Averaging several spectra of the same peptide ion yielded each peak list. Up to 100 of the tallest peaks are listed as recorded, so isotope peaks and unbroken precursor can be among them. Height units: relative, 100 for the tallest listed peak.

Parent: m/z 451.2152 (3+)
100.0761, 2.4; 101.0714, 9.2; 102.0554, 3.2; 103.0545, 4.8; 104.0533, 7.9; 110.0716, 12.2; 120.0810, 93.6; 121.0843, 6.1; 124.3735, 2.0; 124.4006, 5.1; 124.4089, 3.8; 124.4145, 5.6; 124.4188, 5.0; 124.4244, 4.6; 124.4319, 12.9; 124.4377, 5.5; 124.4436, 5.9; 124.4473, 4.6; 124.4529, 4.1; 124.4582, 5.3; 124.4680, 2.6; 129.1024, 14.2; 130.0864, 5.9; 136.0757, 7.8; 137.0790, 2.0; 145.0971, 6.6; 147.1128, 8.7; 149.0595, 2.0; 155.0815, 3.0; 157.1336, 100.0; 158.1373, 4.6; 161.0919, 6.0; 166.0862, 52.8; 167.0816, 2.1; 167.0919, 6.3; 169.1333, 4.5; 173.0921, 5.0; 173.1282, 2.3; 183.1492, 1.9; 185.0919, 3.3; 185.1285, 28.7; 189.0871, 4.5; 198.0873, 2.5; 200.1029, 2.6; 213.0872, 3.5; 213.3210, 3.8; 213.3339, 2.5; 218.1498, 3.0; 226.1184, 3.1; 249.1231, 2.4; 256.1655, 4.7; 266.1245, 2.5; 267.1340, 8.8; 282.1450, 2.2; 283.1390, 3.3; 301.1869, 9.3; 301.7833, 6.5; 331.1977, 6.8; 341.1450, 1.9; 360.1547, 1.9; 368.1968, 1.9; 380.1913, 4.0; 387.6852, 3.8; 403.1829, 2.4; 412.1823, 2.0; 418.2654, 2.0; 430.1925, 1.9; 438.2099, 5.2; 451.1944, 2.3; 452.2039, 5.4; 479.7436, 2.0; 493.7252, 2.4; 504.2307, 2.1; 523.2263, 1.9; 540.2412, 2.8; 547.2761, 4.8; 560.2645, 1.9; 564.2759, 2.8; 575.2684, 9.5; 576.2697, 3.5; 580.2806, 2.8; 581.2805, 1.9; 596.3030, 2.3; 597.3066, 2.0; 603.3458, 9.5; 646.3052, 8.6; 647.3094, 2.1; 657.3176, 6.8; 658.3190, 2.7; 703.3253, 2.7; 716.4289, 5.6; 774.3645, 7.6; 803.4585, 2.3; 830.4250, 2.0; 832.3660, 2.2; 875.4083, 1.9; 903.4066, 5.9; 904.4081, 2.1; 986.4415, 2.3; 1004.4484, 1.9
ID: PANPPSMPNDPSK
Probability correct: 0.90
Runners-up: -
Mods: none
Chemical formula: C57H90N16O20S
Calculated monoisotopic mass: 1350.6238 Da
From protein: Glucose-1-phosphate adenylyltransferase (glgC, P0A6V1)
Marked peaks: 104.0533 imm. M, 129.1024 y(1)-H2O, 130.0864 y(1)-NH3, 147.1128 y(1), 283.1390 b(3), 331.1977 y(3), 380.1913 b(4), 560.2645 y(5), 564.2759 b(6), 657.3176 y(6), 658.3190 y(6) M+1, 774.3645 b(8)-H2O

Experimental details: The sample was sourced from Escherichia coli. Which fragmentation method? HCD.